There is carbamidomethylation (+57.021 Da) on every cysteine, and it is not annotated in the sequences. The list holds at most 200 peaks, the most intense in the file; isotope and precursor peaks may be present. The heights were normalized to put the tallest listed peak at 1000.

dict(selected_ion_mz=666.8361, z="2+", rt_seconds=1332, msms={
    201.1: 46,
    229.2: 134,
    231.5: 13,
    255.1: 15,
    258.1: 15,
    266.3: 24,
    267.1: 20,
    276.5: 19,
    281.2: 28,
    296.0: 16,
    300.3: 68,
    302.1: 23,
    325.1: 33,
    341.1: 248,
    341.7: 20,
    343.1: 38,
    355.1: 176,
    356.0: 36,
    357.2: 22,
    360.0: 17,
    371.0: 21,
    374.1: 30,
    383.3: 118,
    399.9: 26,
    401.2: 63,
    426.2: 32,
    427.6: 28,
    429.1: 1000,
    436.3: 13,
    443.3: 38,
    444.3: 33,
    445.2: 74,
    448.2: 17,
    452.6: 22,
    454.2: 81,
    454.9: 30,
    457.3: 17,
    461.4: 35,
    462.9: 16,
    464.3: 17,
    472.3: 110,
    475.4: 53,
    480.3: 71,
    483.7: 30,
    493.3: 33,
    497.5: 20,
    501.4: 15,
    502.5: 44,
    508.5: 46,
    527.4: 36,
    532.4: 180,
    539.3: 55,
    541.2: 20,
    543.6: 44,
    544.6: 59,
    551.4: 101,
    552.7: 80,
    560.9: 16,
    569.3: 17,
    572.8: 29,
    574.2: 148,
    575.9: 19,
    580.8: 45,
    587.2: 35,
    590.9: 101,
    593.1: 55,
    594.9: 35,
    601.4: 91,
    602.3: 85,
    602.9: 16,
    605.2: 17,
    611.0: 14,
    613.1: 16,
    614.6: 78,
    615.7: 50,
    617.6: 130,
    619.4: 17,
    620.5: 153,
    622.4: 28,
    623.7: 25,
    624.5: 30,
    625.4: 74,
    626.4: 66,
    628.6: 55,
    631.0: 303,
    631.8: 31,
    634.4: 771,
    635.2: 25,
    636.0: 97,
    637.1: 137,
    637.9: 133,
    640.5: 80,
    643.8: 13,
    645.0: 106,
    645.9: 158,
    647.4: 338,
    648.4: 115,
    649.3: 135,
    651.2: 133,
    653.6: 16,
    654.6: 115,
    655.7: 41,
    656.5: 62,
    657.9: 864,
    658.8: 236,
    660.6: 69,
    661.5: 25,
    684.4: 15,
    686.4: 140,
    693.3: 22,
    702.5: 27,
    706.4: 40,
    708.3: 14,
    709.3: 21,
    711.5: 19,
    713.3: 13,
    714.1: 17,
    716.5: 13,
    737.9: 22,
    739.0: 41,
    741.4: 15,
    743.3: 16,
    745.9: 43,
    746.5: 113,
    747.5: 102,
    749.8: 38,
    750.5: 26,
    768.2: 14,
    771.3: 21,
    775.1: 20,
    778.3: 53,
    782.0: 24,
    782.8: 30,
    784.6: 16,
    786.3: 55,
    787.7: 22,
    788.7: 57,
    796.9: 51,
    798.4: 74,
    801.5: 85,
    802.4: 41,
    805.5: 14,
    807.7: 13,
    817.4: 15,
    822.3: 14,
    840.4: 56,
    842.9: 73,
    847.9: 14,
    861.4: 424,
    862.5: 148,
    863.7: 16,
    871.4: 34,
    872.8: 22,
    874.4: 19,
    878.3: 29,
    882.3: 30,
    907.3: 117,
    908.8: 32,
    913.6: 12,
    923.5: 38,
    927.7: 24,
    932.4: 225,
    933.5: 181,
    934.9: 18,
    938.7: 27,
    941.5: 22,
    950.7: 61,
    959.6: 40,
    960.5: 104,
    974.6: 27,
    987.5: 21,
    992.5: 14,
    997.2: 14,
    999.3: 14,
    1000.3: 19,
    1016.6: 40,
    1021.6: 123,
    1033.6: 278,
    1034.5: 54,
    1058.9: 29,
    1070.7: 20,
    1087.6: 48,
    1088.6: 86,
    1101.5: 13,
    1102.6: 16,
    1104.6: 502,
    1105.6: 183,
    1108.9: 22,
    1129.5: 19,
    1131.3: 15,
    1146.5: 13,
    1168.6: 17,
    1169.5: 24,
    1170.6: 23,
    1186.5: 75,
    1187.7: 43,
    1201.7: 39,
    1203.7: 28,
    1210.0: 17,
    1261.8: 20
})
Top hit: VEATADVDGTQVK
Chance of being right: 99%
Next best: none found
Elemental formula: C55H93N15O23; Theoretical neutral mass: 1331.6569 Da; Intensity explained: 33%; Cleavages seen: 10 of 12; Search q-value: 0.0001; Protein match: Ig-like domain-containing protein (PTZ04_20525, A0ABT5UUK4); Location: 283-295; Species: Eubacterium limosum; Stretches of unproven order: T10-V12
Assigned peaks:
- precursor-H2O^2+, 657.9
- y11, 1104.6
- y8, 861.4
- y6, 647.4
- y10, 1033.6
- y9, 932.4
- y11 isotope, 1105.6
- y5, 532.4
- y8 isotope, 862.5
- b7, 686.4
- b2, 229.2
- y12^2+, 617.6
- b4-H2O, 383.3
- y6 isotope, 648.4
- y7, 746.5
- b5, 472.3
- b8, 801.5
- b5-H2O, 454.2
- y11^2+, 552.7
- b12, 1186.5
- b3, 300.3
- b4, 401.2
- y10 isotope, 1034.5
- y4, 475.4
- b12 isotope, 1187.7
- b8 isotope, 802.4
- b10-H2O, 941.5

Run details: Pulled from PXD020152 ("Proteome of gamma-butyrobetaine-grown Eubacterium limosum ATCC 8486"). The sample was taken from Eubacterium limosum. The sample: strain: ATCC 8486; genome: CP019962.1; material: cells; treatment: gamma-butyrobetaine as growth substrate; dose: 50 mM; medium: defined anaerobic low salt medium. Cleavage enzyme: trypsin. Mass spectrometer used: Orbitrap Fusion. Low-resolution MS/MS; allow 0.5 m/z on fragment masses.